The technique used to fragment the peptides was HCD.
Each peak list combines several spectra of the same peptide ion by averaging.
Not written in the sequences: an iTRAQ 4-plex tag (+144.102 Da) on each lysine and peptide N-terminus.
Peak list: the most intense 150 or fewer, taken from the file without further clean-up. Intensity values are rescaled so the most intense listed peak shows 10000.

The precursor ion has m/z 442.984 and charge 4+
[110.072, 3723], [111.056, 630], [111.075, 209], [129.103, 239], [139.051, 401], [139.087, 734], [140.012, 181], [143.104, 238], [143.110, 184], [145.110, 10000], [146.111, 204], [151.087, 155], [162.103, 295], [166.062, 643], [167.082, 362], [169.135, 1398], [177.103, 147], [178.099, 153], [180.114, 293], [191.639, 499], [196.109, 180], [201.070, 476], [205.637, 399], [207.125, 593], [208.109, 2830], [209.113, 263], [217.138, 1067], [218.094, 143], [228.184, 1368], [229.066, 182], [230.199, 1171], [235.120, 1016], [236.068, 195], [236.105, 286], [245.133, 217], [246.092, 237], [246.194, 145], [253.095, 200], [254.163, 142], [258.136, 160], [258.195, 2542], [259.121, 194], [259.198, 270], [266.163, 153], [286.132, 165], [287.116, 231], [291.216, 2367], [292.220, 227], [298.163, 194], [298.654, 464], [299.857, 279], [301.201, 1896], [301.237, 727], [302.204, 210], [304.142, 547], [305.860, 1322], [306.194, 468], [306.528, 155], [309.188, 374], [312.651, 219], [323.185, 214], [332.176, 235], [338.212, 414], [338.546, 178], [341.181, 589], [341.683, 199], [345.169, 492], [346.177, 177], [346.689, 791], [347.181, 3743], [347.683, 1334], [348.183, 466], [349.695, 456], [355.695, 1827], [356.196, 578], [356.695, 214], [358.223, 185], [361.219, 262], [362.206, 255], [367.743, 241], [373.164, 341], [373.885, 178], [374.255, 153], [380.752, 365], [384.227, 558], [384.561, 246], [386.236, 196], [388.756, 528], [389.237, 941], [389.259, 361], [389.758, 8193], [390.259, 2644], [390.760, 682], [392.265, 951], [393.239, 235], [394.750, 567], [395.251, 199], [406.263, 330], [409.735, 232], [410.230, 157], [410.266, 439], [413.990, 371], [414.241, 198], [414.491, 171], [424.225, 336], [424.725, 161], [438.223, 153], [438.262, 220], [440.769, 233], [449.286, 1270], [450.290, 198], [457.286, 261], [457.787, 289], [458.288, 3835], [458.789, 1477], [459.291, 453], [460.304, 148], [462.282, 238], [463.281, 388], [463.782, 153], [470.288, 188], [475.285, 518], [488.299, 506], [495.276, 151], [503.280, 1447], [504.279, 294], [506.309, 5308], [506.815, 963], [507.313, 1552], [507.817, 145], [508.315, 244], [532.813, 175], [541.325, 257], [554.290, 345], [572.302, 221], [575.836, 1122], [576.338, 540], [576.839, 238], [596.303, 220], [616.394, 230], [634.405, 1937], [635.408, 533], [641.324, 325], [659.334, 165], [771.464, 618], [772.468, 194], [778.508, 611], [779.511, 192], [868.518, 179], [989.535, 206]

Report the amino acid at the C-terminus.
The residue is lysine (K).

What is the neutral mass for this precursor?
The m/z less the proton mass (1.00728), all multiplied by 4, is 1767.907 Da.

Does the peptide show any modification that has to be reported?
Yes, this peptide has phosphorylation on S5.

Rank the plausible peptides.
IMNSS(ph)PHKGGTK
Match confidence: probable
Alternative assignments: IMNS(ph)SPHKGGTK (unlikely)

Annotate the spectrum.
291.22 y1
146.11 y1++
392.27 y2
449.29 y3
506.31 y4
778.51 y5
389.76 y5++
458.29 y6++
305.86 y6+++
338.21 y7+++
258.20 b1
389.24 b2
503.28 b3
374.26 y2-H2O
488.30 y4-H2O
380.75 y5-H2O++
541.33 y8-H3PO4++
572.30 b4-H2O
659.33 b5-H3PO4
230.20 a1
475.29 a3
207.13 int. PH-CO
218.09 int. MN-CO
235.12 int. PH
246.09 int. MN
410.27 int. HK
507.31 int. PHK
110.07 imm(H)
145.11 intact tag
111.08 imm(H) isotope
259.20 b1 isotope
292.22 y1 isotope
306.19 y6+++ isotope
306.53 y6+++ 2nd isotope
338.55 y7+++ isotope
390.26 y5++ isotope
390.76 y5++ 2nd isotope
450.29 y3 isotope
458.79 y6++ isotope
459.29 y6++ 2nd isotope
504.28 b3 isotope
508.32 int. PHK isotope
779.51 y5 isotope

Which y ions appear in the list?
y1, y2, y3, y4, y5, y6 and y7.

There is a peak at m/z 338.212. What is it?
m/z 338.212 represents y7+++, namely the last 7 residues (PHKGGTK), charge 3+.